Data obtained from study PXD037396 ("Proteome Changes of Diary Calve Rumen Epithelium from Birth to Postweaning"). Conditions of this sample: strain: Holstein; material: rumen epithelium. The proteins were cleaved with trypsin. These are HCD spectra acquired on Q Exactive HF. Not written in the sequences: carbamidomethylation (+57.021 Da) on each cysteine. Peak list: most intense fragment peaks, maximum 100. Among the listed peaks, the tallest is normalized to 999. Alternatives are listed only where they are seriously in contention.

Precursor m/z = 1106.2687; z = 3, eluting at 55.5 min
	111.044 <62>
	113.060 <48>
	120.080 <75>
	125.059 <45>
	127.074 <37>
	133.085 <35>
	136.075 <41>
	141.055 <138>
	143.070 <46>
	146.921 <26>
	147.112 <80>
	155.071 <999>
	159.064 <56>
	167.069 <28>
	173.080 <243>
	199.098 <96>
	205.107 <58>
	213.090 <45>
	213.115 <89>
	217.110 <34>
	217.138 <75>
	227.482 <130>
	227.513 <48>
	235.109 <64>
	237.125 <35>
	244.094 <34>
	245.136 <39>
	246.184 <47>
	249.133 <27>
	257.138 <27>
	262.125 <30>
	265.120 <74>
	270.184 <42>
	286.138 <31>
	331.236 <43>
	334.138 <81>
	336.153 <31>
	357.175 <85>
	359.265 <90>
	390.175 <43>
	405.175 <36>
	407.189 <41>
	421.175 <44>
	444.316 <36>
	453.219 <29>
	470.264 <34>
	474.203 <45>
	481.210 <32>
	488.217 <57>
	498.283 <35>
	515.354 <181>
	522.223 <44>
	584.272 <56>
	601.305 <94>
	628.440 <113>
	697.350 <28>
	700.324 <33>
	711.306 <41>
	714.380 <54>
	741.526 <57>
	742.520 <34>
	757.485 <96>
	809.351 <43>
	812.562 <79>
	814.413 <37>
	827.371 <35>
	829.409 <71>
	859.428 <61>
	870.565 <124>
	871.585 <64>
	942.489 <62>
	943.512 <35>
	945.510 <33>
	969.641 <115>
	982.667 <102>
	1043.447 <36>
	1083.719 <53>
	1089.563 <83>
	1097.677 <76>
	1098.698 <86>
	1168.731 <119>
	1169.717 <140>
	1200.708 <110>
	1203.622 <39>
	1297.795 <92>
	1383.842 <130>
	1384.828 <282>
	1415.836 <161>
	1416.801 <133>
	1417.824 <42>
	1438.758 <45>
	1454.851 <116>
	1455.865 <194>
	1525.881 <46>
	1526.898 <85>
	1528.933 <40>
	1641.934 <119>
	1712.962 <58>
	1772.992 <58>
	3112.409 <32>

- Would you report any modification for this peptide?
  No modification to report.

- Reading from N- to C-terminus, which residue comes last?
  K = lysine.

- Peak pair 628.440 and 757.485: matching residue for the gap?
  The spacing of 129.045 matches glutamate (E), whose residue mass is 129.043.

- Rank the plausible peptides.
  {"MLENIIDLFNQTIGDAISDMLVIEAILALK": "very likely"}

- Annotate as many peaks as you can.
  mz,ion
120.080,immonium F
147.112,y1
217.138,a2
245.136,b2
331.236,y3
444.316,y4
488.217,b4
584.272,b5-NH3
601.305,b5
628.440,y6
697.350,b6-NH3
714.380,b6
757.485,y7
829.409,b7
870.565,y8
942.489,b8
969.641,y9
1089.563,b9
1203.622,b10
1415.836,y13
Probably mixed in: YTSFADAASQADGLALIGVLVK, charge 2, m/z 1105.59; its peaks: b2 265.120, y3 359.265, y5 515.354, y7 741.526, y8 812.562, y10 982.667, y12 1168.731, y15 1454.851